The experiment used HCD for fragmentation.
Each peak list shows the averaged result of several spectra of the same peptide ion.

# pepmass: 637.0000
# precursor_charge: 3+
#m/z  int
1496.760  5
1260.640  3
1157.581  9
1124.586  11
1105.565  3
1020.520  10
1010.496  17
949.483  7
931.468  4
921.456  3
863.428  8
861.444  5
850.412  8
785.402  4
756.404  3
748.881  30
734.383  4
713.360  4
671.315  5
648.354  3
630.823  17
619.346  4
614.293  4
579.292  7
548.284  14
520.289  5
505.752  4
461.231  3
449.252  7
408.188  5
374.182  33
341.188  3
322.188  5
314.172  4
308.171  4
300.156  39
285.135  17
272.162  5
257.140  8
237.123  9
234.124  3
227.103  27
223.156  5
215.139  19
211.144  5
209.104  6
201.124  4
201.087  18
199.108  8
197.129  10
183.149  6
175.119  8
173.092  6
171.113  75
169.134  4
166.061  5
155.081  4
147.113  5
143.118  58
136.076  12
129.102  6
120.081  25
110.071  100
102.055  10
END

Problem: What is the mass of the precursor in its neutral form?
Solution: Neutral mass = 3 × (m/z − 1.00728) = 1907.978 Da.

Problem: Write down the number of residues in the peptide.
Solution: The peptide is 17 residues long.

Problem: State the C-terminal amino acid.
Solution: Alanine (A).

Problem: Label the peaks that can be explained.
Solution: 237.123: y2, 374.182: y3, 850.412: y7, 949.483: y8, 1020.520: y9, 1157.581: y10, 579.292: y10 2+, 1496.760: y13, 748.881: y13 2+, 171.113: b2, 300.156: b3, 931.468: y8-H2O, 143.118: a2, 272.162: a3, 173.092: AE-CO internal, 183.149: IP-CO internal, 199.108: PE-CO internal, 201.087: AE internal, 209.104: HA internal, 211.144: IP internal, 227.103: PE internal, 257.140: HF-CO internal, 285.135: HF internal, 308.171: HAV internal, 314.172: AEI internal, 322.188: LHA internal, 548.284: PELHA internal, 102.055: imm. E, 110.071: imm. H, 120.081: imm. F

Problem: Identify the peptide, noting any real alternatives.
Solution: VAEIPELHAVSEFIHFA, confident, 99%

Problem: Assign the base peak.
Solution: The peak at m/z 110.071 belongs to imm. H, i.e. the immonium ion of histidine.

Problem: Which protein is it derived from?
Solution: Adenylosuccinate lyase (purB, P0AB89), residues 104 to 120.

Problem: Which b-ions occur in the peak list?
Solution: b2 and b3.